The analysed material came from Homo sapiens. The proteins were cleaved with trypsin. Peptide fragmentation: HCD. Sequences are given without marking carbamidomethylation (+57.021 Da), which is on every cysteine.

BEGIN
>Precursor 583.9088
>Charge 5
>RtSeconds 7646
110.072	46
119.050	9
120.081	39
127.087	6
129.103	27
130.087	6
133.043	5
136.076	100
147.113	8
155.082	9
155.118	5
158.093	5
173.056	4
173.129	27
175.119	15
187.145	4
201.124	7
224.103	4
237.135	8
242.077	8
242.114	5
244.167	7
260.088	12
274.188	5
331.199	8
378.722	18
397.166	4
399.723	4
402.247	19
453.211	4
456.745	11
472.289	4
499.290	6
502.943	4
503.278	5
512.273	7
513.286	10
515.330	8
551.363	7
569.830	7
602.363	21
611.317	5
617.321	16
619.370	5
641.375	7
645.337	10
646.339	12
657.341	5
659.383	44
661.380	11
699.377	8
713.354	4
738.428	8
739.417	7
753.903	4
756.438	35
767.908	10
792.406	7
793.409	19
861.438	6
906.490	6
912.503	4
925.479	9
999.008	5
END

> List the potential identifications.
1. KGPLQHHNLLVCHVTDFYPGSIQVR	99%

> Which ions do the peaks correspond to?
110.072 [imm. H]; 120.081 [imm. F]; 127.087 [internal GP-CO]; 133.043 [imm. C(cam)]; 136.076 [imm. Y]; 155.082 [internal GP]; 158.093 [y1-NH3]; 173.129 [internal VT-CO]; 175.119 [y1]; 201.124 [internal VT]; 224.103 [internal PGS-H2O]; 237.135 [internal HV]; 242.114 [internal PGS]; 274.188 [y2]; 378.722 [y7 2+]; 397.166 [internal VCH]; 399.723 [b7 2+]; 402.247 [y3]; 453.211 [internal HVTD]; 456.745 [b8 2+]; 512.273 [b13 3+]; 513.286 [b9 2+]; 515.330 [y4]; 569.830 [b10 2+]; 602.363 [y5]; 617.321 [b16 3+]; 641.375 [y6-H2O]; 659.383 [y6]; 661.380 [b6]; 699.377 [b12 2+]; 738.428 [y7-H2O]; 739.417 [y7-NH3]; 756.438 [y7]; 767.908 [b13 2+]; 925.479 [b16 2+]; 999.008 [b17 2+]

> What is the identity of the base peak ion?
m/z 136.076 is identified as imm. Y, representing the immonium ion of tyrosine.

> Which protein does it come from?
HLA class II histocompatibility antigen, DP beta 1 chain (HLA-DPB1, P04440), residues 133 to 157.

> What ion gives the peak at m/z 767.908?
At m/z 767.908: b13 2+, corresponding to the first 13 residues (KGPLQHHNLLVCH), charge 2+.